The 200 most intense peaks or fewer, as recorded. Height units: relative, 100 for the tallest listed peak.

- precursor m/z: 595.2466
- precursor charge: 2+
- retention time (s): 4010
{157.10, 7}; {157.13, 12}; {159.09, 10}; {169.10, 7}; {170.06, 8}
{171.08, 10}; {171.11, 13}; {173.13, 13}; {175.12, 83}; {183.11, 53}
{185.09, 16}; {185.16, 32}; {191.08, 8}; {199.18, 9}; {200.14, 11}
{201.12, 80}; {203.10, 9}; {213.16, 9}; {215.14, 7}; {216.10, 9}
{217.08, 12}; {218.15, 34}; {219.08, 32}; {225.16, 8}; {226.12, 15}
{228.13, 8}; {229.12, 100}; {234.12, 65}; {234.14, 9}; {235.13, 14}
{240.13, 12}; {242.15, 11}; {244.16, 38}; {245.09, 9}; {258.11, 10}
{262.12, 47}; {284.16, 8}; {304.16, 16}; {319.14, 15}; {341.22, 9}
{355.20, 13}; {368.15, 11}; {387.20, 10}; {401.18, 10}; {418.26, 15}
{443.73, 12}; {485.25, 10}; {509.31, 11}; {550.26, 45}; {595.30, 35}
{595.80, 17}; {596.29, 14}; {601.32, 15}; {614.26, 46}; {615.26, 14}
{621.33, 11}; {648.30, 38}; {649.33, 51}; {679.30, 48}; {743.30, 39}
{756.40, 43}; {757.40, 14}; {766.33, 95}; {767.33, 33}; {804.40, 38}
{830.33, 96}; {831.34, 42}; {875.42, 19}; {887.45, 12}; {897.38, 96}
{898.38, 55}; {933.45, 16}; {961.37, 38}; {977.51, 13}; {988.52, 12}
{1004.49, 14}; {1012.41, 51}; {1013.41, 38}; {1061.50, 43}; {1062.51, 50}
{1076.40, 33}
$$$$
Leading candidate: LDMSEYM[Oxidation]ER
Confidence: confident
Chemical formula: C48H76N12O19S2
Annotation: y1 175.12, a2 201.12, b2 229.12, y2 304.16, y3-CH4SO 387.20, y4-CH4SO 550.26, y4 614.26, y4 isotope 615.26, y5-CH4SO 679.30, y5 743.30, y6-CH4SO 766.33, y6-CH4SO isotope 767.33, y6 830.33, y6 isotope 831.34, y7-CH4SO 897.38, y7-CH4SO isotope 898.38, y7 961.37, y8-CH4SO 1012.41, y8-CH4SO isotope 1013.41, y8 1076.40

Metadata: Recorded for this sample: organism: marine phytoplankton community (marine metagenome); material: seawater particulate biomass on GFF filter; setting: coastal Antarctic surface ocean, shipboard incubation. Protease for the digest: trypsin. The data come from Orbitrap Fusion.